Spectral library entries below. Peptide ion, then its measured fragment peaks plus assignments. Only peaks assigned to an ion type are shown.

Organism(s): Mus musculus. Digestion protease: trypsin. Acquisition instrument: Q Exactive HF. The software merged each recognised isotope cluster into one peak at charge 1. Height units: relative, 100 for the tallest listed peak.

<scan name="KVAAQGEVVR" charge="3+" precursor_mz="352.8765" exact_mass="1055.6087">
<mzs>158.092 175.119 187.132 210.160 211.144 228.171 249.656 271.213 274.188 299.208 342.250 356.229 370.245 373.256 484.288 502.302 538.300 541.311 555.325 559.321 669.370 670.354 684.368</mzs>
<intensities>13.9 68.2 2.0 2.3 1.9 3.6 2.8 6.5 58.1 21.9 9.5 5.6 46.2 100.0 16.6 19.0 5.2 9.4 6.0 97.7 3.5 15.0 4.7</intensities>
<ann>"y1-NH3" "y1" "y3²⁺" "b2-H2O" "b2-NH3" "b2" "b5²⁺" "a3" "y2" "b3" "a4" "y3-NH3" "b4" "y3" "y4-H2O" "y4" "b6-NH3" "y5-H2O" "b6" "y5" "y6-H2O" "y6-NH3" "b7"</ann>
</scan>
Confidence: 0.99

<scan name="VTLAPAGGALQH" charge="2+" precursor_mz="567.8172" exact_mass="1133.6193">
<mzs>141.102 156.077 157.134 169.097 173.128 183.113 185.128 187.144 197.128 201.123 215.139 226.118 240.134 242.149 267.108 284.135 286.176 296.196 314.207 354.177 357.250 385.245 397.219 411.217 467.260 582.298 653.336 733.366 750.389 821.426 934.509</mzs>
<intensities>2.9 9.4 5.7 3.8 21.4 21.9 2.0 4.3 1.4 46.7 10.2 2.3 3.0 1.3 8.5 5.7 9.6 53.2 12.5 7.5 3.3 5.7 5.0 2.5 8.9 15.4 11.6 2.5 100.0 14.5 5.5</intensities>
<ann>"internal AP-CO" "y1" "internal LA-CO" "internal AP" "a2" "b2-H2O" "internal LA" "internal TL-CO" "internal TL-H2O" "b2" "internal TL" "internal PAG" "internal APA" "internal LQ" "y2-NH3" "y2" "internal TLA" "b3-H2O" "b3" "internal PAGGA" "a4" "b4" "y3" "y9²⁺" "internal PAGGAL" "y6" "y7" "y8-NH3" "y8" "y9" "y10"</ann>
</scan>
Confidence: 0.99

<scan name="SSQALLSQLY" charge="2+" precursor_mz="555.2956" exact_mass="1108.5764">
<mzs>147.076 175.071 182.081 183.113 185.128 198.087 199.180 200.102 201.123 214.155 216.097 227.175 242.149 285.119 287.135 295.164 298.213 303.130 311.171 313.187 329.181 356.156 374.166 385.243 400.219 405.214 442.265 459.255 469.239 487.250 493.231 510.254 582.325 600.335 687.364 797.408 815.426</mzs>
<intensities>3.7 3.7 73.7 2.2 8.5 4.9 1.5 7.6 4.8 2.2 100.0 2.8 3.6 15.2 5.4 50.5 4.3 20.1 14.5 9.3 53.5 12.1 73.5 3.5 3.0 3.3 11.6 8.8 19.5 53.6 3.4 2.9 3.7 21.9 2.4 4.5 3.4</intensities>
<ann>"a2" "b2" "y1" "internal LS-H2O" "internal AL" "internal SQ-H2O" "internal LL-CO" "internal QA" "internal LS" "internal QL-CO" "internal SQ" "internal LL" "internal QL" "b3-H2O" "internal SQA" "y2" "internal ALL" "b3" "internal LSQ-H2O" "internal QAL" "internal LSQ" "b4-H2O" "b4" "internal ALLS" "internal SQAL" "y3-H2O" "internal LLSQ" "a5" "b5-H2O" "b5" "y4-NH3" "y4" "b6-H2O" "b6" "b7" "b8-H2O" "b8"</ann>
</scan>
Confidence: 0.99

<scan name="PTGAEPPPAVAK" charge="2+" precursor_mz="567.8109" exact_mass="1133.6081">
<mzs>147.113 171.113 181.097 199.108 201.124 218.150 238.119 256.129 258.108 299.171 327.167 456.208 462.271 533.310 558.809 582.361 679.413 818.407 936.517 1037.561</mzs>
<intensities>31.8 16.7 2.7 6.0 4.3 14.9 5.9 8.9 7.8 4.7 8.4 20.6 35.0 3.3 3.5 5.3 100.0 4.4 19.6 7.5</intensities>
<ann>"y1" "a2" "b2-H2O" "b2" "y2-NH3" "y2" "b3-H2O" "b3" "internal GAE" "a4" "b4" "b5" "internal PPPAV" "internal PPPAVA" "p-H2O²⁺" "y6" "y7" "b9" "y10" "y11"</ann>
</scan>
Confidence: 0.99

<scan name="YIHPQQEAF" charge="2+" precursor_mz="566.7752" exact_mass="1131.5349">
<mzs>166.086 237.123 249.160 354.177 396.203 414.214 483.220 554.256 639.324 767.384 868.425 896.425 967.462</mzs>
<intensities>100.0 21.4 14.6 11.4 9.7 65.0 14.6 10.3 22.6 53.8 11.4 99.0 46.3</intensities>
<ann>"y1" "y2" "a2" "internal PQQ" "b3-H2O" "b3" "internal PQQE" "internal PQQEA" "b5" "b6" "a7" "b7" "b8"</ann>
</scan>
Confidence: 0.95